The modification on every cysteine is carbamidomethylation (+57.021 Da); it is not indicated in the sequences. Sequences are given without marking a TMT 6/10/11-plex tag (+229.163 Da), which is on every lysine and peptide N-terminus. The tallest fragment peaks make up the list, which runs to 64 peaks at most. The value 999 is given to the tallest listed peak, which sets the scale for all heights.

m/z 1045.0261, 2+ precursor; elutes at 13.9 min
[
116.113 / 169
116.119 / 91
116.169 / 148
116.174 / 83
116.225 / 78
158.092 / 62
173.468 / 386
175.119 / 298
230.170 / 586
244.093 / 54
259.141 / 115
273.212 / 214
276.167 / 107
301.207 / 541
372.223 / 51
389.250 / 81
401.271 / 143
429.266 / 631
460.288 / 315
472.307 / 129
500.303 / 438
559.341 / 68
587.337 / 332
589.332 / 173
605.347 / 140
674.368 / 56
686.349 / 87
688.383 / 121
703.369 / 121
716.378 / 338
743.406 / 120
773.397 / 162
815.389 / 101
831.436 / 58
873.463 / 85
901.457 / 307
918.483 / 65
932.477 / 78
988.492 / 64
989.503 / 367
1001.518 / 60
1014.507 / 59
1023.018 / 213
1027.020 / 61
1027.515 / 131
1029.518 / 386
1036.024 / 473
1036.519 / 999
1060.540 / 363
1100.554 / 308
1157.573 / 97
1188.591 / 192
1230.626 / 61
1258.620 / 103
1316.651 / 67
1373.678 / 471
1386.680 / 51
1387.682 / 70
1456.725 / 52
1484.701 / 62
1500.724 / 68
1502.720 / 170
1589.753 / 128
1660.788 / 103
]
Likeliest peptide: AQASEGQQAGTQNEALTR [very high]
Modified residues: only the fixed ones
Molecular formula: C81[13C]4H142N27[15N]O33
Mass error: -1.1 ppm
Intensity explained: 84%
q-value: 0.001
Protein: Putative tropomyosin protein (CTHT_0027890, G0S7E8)
Protein positions: 69-86
Observed mass: 2088.038 Da
Peak annotations:
1036.519 prec-NH3 2+
429.266 b2
230.170 tag ion
301.207 b1
1036.024 prec-H2O 2+
1373.678 y13
500.303 b3
1029.518 b8
989.503 y9
1060.540 y10
716.378 b5
587.337 b4
460.288 y4
1100.554 b9
901.457 b7
175.119 y1
273.212 a1
1188.591 y11
589.332 y5
1502.720 y14
773.397 b6
401.271 a2
472.307 a3
1589.753 y15
688.383 a5
703.369 y6
259.141 y2-NH3
276.167 y2
1660.788 y16
1258.620 b11
1157.573 b10
686.349 y6-NH3
873.463 a7
389.250 y3
932.477 y8
1387.682 b12 isotope
559.341 a4
1500.724 b13
1316.651 y12
1484.701 y14-H2O
158.092 y1-NH3
1230.626 a11
1001.518 a8
831.436 y7
244.093 int(NE)
372.223 y3-NH3
1386.680 b12

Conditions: Taxon: Thermochaetoides thermophila. Sample conditions: strain: CGMCC 3.17990; material: mycelium; medium: CCM medium; time: 3 days growth; temperature: 30, 50 and 55 °C mixed in one TMT set; fraction: 1. Digestion of the proteins employed trypsin. MS instrument: Q Exactive Plus | fragmentation: HCD.